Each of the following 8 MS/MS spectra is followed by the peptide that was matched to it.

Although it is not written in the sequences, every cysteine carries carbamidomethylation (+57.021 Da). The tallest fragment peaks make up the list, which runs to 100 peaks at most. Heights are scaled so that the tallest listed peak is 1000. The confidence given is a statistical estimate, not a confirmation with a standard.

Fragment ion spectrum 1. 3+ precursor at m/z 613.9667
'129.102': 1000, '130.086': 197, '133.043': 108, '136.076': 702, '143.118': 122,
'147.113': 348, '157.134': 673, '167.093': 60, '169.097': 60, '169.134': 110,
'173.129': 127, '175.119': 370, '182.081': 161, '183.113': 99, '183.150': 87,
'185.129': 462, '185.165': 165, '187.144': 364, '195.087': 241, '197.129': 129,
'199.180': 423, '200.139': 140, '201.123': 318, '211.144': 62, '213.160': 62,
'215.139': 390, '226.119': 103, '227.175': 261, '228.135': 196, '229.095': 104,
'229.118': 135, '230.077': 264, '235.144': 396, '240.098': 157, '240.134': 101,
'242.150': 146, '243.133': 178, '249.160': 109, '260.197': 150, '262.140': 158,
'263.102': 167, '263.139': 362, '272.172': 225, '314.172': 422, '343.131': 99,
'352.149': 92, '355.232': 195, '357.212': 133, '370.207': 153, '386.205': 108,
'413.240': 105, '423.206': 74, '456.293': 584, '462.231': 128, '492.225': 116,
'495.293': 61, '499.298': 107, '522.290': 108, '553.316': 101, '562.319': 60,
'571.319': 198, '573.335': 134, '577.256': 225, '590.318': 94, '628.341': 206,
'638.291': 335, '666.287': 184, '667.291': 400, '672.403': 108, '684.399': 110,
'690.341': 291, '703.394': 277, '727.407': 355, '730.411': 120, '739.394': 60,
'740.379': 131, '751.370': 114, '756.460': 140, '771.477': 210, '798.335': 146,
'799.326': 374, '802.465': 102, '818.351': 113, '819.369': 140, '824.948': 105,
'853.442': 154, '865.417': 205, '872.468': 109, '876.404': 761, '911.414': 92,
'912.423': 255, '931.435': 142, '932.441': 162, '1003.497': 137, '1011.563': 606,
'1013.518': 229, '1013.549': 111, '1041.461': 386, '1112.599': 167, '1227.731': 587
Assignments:
- 175.119: y_1
- 462.231: y_4
- 577.256: y_5
- 690.341: y_6
- 819.369: y_7
- 876.404: y_8
- 638.291: b_6
- 751.370: b_7
- 865.417: b_8
- 492.225: b_5-H2O
- 1003.497: b_10-H2O
Proposed sequence: DHASVQLNVGEIDETGR (probable)
Elemental formula: C75H122N24O30; Explained intensity: 13%

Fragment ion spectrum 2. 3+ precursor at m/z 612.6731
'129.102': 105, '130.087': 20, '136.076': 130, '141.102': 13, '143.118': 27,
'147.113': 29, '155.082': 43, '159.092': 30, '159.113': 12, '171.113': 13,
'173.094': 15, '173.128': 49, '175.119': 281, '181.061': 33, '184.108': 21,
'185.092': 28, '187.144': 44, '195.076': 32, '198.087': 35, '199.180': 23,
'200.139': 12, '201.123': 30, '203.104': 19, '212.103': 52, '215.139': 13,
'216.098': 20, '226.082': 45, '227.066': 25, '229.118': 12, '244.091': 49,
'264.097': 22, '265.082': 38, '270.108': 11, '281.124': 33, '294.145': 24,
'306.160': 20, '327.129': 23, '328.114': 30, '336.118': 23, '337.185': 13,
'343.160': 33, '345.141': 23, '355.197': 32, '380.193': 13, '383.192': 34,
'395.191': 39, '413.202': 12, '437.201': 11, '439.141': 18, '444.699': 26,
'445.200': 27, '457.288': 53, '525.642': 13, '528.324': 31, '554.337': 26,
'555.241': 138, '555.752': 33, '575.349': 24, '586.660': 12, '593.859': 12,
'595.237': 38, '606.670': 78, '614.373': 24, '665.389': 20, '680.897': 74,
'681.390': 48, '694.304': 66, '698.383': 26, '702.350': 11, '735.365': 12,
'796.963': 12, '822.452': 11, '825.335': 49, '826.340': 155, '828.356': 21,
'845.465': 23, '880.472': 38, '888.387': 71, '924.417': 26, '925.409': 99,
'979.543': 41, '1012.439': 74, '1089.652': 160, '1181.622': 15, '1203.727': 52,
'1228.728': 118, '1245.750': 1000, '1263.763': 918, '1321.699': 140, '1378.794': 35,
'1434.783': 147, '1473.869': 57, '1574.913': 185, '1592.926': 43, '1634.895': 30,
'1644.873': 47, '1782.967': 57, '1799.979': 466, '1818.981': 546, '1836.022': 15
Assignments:
- 175.119: y_1
- 1263.763: y_11
- 1378.794: y_12
- 1592.926: y_14
- 796.963: y_14²⁺
- 244.091: b_2
- 345.141: b_3
- 575.349: y_10-NH3²⁺
- 1245.750: y_11-H2O
- 680.897: y_12-H2O²⁺
- 681.390: y_12-NH3²⁺
- 1473.869: y_13-H2O
- 1574.913: y_14-H2O
- 845.465: y_15-H2O²⁺
- 226.082: b_2-H2O
- 227.066: b_2-NH3
- 327.129: b_3-H2O
- 328.114: b_3-NH3
- 555.241: b_5-H2O
- 1644.873: b_15-NH3
- 822.452: b_15-H2O²⁺
- 216.098: a_2
- 606.670: parent-H2O³⁺
- 155.082: int PG
- 187.144: int TL-CO
- 201.123: int LD-CO
- 215.139: int TL
- 229.118: int LD
Proposed sequence: QDTLDPALLRPGRLDR (probable)
Elemental formula: C78H134N26O25; Explained intensity: 47%

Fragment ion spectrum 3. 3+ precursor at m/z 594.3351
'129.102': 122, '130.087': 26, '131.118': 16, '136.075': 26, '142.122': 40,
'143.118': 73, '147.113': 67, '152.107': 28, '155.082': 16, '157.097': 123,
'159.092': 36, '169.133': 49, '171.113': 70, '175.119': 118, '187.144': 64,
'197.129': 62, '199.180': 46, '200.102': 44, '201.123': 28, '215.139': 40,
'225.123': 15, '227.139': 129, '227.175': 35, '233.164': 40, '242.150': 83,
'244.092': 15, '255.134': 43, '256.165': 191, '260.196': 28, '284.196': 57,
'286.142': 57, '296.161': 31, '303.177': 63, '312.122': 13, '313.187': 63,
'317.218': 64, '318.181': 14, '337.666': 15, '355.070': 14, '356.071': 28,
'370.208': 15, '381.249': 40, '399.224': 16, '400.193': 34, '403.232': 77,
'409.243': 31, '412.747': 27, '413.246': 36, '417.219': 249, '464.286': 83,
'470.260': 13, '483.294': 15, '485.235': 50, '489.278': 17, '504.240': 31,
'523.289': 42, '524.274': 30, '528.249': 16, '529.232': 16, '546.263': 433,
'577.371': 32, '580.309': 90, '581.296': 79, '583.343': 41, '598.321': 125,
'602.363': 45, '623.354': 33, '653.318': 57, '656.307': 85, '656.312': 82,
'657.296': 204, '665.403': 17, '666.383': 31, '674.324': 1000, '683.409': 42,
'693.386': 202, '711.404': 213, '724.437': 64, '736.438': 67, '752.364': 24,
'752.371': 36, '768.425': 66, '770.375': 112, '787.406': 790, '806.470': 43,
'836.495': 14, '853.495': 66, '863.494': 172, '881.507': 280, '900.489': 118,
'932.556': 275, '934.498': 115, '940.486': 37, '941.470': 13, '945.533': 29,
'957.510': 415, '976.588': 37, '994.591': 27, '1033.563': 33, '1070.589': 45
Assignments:
- 175.119: y_1
- 303.177: y_2
- 417.219: y_3
- 546.263: y_4
- 674.324: y_5
- 337.666: y_5²⁺
- 787.406: y_6
- 900.489: y_7
- 957.510: y_8
- 1070.589: y_9
- 200.102: b_2
- 313.187: b_3
- 598.321: b_6
- 711.404: b_7
- 881.507: b_9
- 994.591: b_10
- 400.193: y_3-NH3
- 528.249: y_4-H2O
- 529.232: y_4-NH3
- 656.312: y_5-H2O
- 657.296: y_5-NH3
- 770.375: y_6-NH3
- 940.486: y_8-NH3
- 470.260: y_8-H2O²⁺
- 583.343: y_10-H2O²⁺
- 296.161: b_3-NH3
- 409.243: b_4-NH3
- 523.289: b_5-H2O
- 524.274: b_5-NH3
- 580.309: b_6-H2O
- 581.296: b_6-NH3
- 693.386: b_7-H2O
- 806.470: b_8-H2O
- 863.494: b_9-H2O
- 976.588: b_10-H2O
- 683.409: a_7
- 143.118: int GL-CO
- 171.113: int GL
- 199.180: int LL-CO
- 227.175: int LL
- 242.150: int LQ
- 244.092: int EN
- 284.196: int GLL
- 286.142: int LDG
- 399.224: int LLDG
- 485.235: int LQEN
Proposed sequence: QALLDGLLGLLQENQR (confident)
Elemental formula: C77H133N23O25; Explained intensity: 68%

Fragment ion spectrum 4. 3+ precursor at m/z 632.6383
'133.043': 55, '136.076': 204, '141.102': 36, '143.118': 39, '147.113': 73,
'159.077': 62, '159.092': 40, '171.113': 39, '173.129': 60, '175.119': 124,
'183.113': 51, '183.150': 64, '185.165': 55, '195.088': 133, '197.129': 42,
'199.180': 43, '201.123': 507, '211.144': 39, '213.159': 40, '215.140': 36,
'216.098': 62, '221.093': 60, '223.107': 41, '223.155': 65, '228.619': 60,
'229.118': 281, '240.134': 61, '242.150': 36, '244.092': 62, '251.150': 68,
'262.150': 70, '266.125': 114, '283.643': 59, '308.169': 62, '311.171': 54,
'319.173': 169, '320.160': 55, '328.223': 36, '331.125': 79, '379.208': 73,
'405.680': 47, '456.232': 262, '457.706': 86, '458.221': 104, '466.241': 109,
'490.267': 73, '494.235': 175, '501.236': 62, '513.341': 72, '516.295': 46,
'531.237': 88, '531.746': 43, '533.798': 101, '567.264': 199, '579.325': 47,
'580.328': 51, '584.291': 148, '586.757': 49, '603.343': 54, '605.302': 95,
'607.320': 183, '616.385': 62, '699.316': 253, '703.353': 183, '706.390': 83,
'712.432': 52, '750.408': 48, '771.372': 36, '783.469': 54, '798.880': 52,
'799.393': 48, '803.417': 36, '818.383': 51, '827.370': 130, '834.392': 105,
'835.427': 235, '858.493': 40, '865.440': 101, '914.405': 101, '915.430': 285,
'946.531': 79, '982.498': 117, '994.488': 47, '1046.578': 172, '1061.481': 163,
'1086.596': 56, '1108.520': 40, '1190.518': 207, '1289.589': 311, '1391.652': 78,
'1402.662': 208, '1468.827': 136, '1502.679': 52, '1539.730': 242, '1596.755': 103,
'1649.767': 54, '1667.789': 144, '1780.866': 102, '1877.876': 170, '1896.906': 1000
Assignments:
- 175.119: y_1
- 262.150: y_2
- 319.173: y_3
- 456.232: y_4
- 228.619: y_4²⁺
- 584.291: y_5
- 699.316: y_6
- 827.370: y_7
- 914.405: y_8
- 457.706: y_8²⁺
- 1061.481: y_9
- 531.237: y_9²⁺
- 1190.518: y_10
- 1289.589: y_11
- 1402.662: y_12
- 1539.730: y_13
- 1596.755: y_14
- 798.880: y_14²⁺
- 1667.789: y_15
- 834.392: y_15²⁺
- 1780.866: y_16
- 229.118: b_2
- 494.235: b_5
- 607.320: b_6
- 706.390: b_7
- 835.427: b_8
- 982.498: b_9
- 567.264: y_5-NH3
- 283.643: y_5-H2O²⁺
- 405.680: y_7-NH3²⁺
- 586.757: y_10-H2O²⁺
- 1649.767: y_15-H2O
- 201.123: a_2
- 466.241: a_5
- 579.325: a_6
- 185.165: int IV-CO
- 195.088: int GH
- 213.159: int IV
- 216.098: int SQ
- 223.155: int HI-CO
- 242.150: int LAG
- 244.092: int QD
- 251.150: int HI
- 266.125: int QH
- 308.169: int GHI
- 331.125: int SQD
- 379.208: int LAGH
Proposed sequence: DLAGHIVEFSQDQHGSR (confident)
Elemental formula: C80H122N26O28; Explained intensity: 56%

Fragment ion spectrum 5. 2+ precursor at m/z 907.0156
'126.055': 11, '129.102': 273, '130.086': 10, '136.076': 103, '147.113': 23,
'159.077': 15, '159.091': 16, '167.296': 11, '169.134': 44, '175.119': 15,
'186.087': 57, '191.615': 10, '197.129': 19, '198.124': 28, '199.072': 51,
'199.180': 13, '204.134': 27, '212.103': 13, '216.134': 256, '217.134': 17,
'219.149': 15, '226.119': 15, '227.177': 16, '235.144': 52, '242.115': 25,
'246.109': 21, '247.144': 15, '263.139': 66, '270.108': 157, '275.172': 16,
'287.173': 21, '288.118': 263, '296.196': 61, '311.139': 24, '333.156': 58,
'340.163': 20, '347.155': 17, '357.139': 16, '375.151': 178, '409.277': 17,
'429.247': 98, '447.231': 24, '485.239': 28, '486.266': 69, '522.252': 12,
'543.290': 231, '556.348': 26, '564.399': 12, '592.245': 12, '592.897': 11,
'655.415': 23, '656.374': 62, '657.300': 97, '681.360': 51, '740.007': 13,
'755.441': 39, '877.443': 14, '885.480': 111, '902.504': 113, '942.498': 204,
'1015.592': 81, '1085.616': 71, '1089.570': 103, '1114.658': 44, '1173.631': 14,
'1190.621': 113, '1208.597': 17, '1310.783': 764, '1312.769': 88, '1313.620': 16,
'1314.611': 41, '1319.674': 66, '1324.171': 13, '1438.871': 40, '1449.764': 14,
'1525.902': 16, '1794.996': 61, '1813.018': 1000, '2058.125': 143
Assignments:
- 147.113: y_1
- 204.134: y_2
- 275.172: y_3
- 429.247: y_5
- 486.266: y_6
- 543.290: y_7
- 656.374: y_8
- 755.441: y_9
- 902.504: y_10
- 1015.592: y_11
- 1114.658: y_12
- 1310.783: y_14
- 1438.871: y_15
- 1525.902: y_16
- 288.118: b_3
- 375.151: b_4
- 129.102: y_1-H2O
- 130.086: y_1-NH3
- 885.480: y_10-NH3
- 199.072: b_2-H2O
- 270.108: b_3-H2O
- 357.139: b_4-H2O
- 485.239: b_5-H2O
- 681.360: b_7-H2O
- 347.155: a_4
- 1813.018: parent
- 159.077: int SA
- 169.134: int PV-CO
- 186.087: int GAG
- 197.129: int PV
- 198.124: int SK-H2O
- 212.103: int GGP
- 216.134: int SK
- 219.149: int FV-CO
- 226.119: int PGA
- 246.109: int SAS
- 247.144: int FV
- 287.173: int ASK
- 296.196: int PVV
- 556.348: int PVVIF
- 655.415: int PVVIFV
Proposed sequence: (+42.01)-SSASKPVVIFVLGGPGAGK (confident)
Elemental formula: C83H137N21O24; Explained intensity: 73%

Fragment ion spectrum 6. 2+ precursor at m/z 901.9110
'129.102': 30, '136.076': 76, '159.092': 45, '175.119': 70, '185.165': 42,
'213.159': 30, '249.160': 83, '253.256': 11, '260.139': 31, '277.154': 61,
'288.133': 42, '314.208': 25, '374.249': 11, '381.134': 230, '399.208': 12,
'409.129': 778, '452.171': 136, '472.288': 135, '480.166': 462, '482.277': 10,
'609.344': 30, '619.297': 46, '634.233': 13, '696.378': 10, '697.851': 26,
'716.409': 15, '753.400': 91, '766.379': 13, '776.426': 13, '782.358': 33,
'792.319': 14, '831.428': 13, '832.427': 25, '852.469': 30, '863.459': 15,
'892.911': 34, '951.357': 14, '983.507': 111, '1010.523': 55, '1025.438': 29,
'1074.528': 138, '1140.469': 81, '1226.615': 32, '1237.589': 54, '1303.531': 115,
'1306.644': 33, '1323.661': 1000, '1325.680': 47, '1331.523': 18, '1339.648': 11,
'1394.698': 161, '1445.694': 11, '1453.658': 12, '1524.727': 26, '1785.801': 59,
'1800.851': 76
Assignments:
- 175.119: y_1
- 399.208: y_3
- 619.297: y_5
- 782.358: y_6
- 1025.438: y_8
- 1140.469: y_9
- 1303.531: y_10
- 213.159: b_2
- 314.208: b_3
- 482.277: b_4-H2O
- 185.165: a_2
- 892.911: parent-H2O²⁺
- 136.076: Y immonium
- 159.092: W immonium
Proposed sequence: LVTWYDNEYGYSHR (probable)
Elemental formula: C83H111N21O25; Explained intensity: 13%

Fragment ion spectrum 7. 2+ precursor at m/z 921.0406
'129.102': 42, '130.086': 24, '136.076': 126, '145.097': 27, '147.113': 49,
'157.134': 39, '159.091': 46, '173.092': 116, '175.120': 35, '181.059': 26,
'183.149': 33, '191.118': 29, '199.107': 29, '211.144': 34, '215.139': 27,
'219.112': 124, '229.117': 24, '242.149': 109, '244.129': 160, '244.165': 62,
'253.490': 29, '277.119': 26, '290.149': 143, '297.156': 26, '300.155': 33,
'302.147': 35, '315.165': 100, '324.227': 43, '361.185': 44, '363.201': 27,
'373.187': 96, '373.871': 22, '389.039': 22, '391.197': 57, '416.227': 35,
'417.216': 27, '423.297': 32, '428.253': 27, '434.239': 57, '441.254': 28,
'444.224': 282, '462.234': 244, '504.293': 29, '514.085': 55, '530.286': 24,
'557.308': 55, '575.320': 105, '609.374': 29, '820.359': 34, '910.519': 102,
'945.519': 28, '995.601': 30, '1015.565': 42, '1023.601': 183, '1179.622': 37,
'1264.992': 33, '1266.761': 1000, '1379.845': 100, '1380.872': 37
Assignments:
- 147.113: y_1
- 244.165: y_2
- 1266.761: y_11
- 1379.845: y_12
- 173.092: b_2
- 244.129: b_3
- 391.197: b_4
- 462.234: b_5
- 575.320: b_6
- 129.102: y_1-H2O
- 130.086: y_1-NH3
- 373.187: b_4-H2O
- 444.224: b_5-H2O
- 557.308: b_6-H2O
- 145.097: a_2
- 363.201: a_4
- 434.239: a_5
- 183.149: int IP-CO
- 191.118: int AF-CO
- 211.144: int IP
- 219.112: int AF
- 290.149: int AAF
- 324.227: int IPL
- 361.185: int AAFA
- 423.297: int PLLV
- 609.374: int PLLVW
- 159.091: W immonium
Proposed sequence: TAAFAIPLLVWIMGLPK (probable)
Elemental formula: C91H145N19O19S; Explained intensity: 68%

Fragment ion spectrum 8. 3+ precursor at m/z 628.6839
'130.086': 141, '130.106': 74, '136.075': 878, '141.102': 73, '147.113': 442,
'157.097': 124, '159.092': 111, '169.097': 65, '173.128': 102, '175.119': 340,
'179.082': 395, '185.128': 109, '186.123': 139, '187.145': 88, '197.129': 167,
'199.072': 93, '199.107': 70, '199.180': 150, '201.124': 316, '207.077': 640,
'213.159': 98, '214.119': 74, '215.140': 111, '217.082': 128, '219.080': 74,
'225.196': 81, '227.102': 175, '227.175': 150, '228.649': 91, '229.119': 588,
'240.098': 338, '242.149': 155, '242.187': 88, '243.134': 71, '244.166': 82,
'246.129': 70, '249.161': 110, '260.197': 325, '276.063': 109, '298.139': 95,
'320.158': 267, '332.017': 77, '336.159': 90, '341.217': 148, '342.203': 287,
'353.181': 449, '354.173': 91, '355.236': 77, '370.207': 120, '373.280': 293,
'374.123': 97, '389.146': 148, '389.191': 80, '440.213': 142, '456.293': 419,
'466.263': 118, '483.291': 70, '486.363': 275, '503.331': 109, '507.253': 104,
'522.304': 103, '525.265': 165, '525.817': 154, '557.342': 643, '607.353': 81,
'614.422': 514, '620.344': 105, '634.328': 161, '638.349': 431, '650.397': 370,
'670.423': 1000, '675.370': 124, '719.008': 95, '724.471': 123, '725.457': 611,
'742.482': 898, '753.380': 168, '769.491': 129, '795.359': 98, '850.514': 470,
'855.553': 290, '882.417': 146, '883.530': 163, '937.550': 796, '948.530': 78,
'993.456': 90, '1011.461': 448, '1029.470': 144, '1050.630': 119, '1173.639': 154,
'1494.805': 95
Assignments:
- 147.113: y_1
- 260.197: y_2
- 373.280: y_3
- 187.145: y_3²⁺
- 486.363: y_4
- 614.422: y_5
- 742.482: y_6
- 1029.470: b_9
- 130.086: y_1-NH3
- 242.187: y_2-H2O
- 725.457: y_6-NH3
- 525.265: b_5-H2O
- 638.349: b_6-H2O
- 753.380: b_7-H2O
- 882.417: b_8-H2O
- 1011.461: b_9-H2O
- 217.082: a_2
- 342.203: int LLD
- 370.207: int IQQ
- 483.291: int IQQL
Proposed sequence: EDGKLLDEEIQQLLLK (probable)
Elemental formula: C83H142N20O29; Explained intensity: 29%

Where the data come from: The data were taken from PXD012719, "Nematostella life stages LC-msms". Sample organism: Nematostella vectensis. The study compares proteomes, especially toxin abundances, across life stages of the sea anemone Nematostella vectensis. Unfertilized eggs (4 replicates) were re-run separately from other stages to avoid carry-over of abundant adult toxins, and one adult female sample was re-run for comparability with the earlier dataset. Cleavage enzyme: trypsin. Tandem mass spectra were obtained on Q Exactive. Multiply charged fragments may be listed at their singly charged m/z, since the data were charge-deconvoluted.